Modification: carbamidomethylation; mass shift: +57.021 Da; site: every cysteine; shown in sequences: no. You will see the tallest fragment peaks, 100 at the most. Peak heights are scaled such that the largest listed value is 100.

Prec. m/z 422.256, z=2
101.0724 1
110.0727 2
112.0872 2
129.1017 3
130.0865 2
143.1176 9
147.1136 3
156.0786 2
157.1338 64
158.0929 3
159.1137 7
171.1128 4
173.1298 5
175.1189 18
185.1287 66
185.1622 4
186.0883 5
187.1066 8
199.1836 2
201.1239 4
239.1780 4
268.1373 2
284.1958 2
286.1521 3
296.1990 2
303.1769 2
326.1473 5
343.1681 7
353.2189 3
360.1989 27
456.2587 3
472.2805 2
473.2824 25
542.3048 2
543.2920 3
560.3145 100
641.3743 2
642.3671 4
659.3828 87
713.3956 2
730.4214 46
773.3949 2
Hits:
  LAVSLGQR (very high, 99%)
Modified residues: none
Theoretical neutral mass: 842.4974 Da
Cleavages seen: 7 of 7
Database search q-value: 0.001
Observed mass: 842.497 Da
Specificity: one end was not made by the enzyme
Marked peaks:
101.0724  Imm-Q
112.0872  Imm-R-NH3
143.1176  AV-CO internal
157.1338  a2
158.0929  y1-NH3
159.1137  VS-CO internal
171.1128  AV internal
173.1298  SL-CO internal
175.1189  y1
185.1287  b2
186.0883  GQ internal
187.1066  VS internal
201.1239  SL internal
284.1958  b3
286.1521  y2-NH3
303.1769  y2
343.1681  y3-NH3
353.2189  b4-H2O
360.1989  y3
456.2587  y4-NH3
473.2824  y4
542.3048  y5-H2O
543.2920  y5-NH3
560.3145  y5
641.3743  y6-H2O
659.3828  y6
713.3956  y7-NH3
730.4214  y7

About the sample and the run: The sample was taken from Rattus norvegicus. The sample: material: primary hippocampal neurons, immunoprecipitate; time: 10 days in vitro. Enzymatic digestion was performed using trypsin. The mass spectrometer used for acquisition was Q Exactive HF-X. Where isotope peaks gave a fragment's charge, it was converted to its singly charged m/z.